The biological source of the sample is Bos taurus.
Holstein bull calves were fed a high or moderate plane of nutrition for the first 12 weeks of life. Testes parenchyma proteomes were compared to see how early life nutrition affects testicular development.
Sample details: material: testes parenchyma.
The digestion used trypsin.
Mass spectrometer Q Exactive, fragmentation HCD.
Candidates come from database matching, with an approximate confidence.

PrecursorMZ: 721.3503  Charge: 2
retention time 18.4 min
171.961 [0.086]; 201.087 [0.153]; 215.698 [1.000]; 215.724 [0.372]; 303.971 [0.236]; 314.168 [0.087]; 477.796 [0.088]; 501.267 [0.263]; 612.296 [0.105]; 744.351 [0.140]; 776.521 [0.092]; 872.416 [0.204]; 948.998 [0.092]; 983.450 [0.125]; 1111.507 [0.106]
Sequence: AELQQQDQPEQK
Match probability: 0.90
PTMs: none | Theoretical neutral mass: 1440.6845 Da | Share of listed intensity explained: 38% | Bond coverage: 5 of 11 | Observed mass: 1440.686 Da | Order not fixed by the main ion series: A1-E2, D7-Q8, P9-K12
Annotated peaks: 201.087 = b2, 314.168 = b3, 501.267 = y4, 612.296 = y5-NH3, 744.351 = y6, 872.416 = y7, 983.450 = y8-NH3, 1111.507 = y9-NH3